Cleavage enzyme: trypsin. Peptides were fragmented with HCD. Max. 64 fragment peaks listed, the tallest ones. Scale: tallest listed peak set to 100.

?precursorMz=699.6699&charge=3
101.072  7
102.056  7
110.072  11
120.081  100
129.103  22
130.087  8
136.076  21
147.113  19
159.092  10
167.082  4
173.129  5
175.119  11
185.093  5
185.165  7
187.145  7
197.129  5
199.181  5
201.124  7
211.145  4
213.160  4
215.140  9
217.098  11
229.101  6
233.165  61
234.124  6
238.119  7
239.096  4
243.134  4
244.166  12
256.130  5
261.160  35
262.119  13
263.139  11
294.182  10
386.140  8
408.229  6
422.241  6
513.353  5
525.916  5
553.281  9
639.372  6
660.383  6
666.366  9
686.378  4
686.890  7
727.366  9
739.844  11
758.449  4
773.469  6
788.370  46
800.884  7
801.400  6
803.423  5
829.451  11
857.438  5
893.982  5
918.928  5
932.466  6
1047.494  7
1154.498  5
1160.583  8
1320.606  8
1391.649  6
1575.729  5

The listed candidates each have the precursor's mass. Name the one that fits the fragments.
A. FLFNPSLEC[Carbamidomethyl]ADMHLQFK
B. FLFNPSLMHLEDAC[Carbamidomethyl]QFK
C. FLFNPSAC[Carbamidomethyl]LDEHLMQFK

C
Ion types: b and y; matched: 11 for A, 10 for B and 17 for C.

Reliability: 99%
Fragment ions:
- 120.081: F immonium
- 233.165: a2
- 788.370: y13++
- 261.160: b2
- 129.103: y1-H2O
- 147.113: y1
- 262.119: internal FN
- 739.844: y12++
- 110.072: H immonium
- 294.182: y2
- 666.366: y5
- 553.281: y4
- 130.087: y1-NH3
- 1160.583: y9
- 1320.606: y10
- 238.119: internal PSA-H2O
- 1047.494: y8
- 101.072: Q immonium
- 102.056: E immonium
- 932.466: y7
- 422.241: y3
- 408.229: b3
- 234.124: internal FN-CO
- 1391.649: y11
- 185.093: internal PS
- 803.423: y6
- 1575.729: y13
- 256.130: internal PSA
- 918.928: y15++
- 167.082: internal PS-H2O